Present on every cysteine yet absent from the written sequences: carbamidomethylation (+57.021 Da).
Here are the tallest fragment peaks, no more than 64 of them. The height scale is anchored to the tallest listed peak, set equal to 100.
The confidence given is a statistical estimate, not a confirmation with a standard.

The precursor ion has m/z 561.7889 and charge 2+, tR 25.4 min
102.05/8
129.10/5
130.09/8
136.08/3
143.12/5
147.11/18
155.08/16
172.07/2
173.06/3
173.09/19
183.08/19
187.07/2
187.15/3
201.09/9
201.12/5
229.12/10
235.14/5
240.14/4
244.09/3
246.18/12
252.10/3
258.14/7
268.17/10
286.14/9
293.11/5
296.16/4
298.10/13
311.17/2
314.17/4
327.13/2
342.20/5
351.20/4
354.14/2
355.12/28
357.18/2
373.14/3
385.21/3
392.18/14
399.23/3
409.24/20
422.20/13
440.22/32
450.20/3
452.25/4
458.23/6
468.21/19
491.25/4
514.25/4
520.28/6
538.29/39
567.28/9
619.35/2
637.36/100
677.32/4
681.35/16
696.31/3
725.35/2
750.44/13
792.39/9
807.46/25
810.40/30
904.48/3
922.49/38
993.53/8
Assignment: EADGIVEYVK
Confidence in the match: 0.99
Modifications: none
Formula: C50H79N11O18
Error: +2.5 ppm
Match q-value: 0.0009
Observed mass: 1121.563 Da
Fragment ions: a1 102.05, y1-H2O 129.10, y1-NH3 130.09, Imm-Y 136.08, y1 147.11, a2 173.09, b2-H2O 183.08, b2 201.09, internal VE-CO 201.12, internal VE 229.12, internal ADG 244.09, y2 246.18, internal DGI 286.14, internal EY 293.11, b3-H2O 298.10, internal IVE 342.20, b4-H2O 355.12, internal ADGI 357.18, b4 373.14, internal DGIV 385.21, internal VEY 392.18, y3 409.24, b5-H2O 468.21, internal VEYV 491.25, y4-H2O 520.28, y4 538.29, b6-H2O 567.28, y5-H2O 619.35, y5 637.36, b7-H2O 696.31, y6 750.44, y7 807.46, y8-H2O 904.48, y8 922.49, y9 993.53

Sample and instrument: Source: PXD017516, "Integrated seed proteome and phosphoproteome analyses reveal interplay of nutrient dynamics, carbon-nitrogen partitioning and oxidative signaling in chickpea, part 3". The sample was prepared from Cicer arietinum. The peptides result from digestion with trypsin. Tandem mass spectra were obtained on TripleTOF 6600.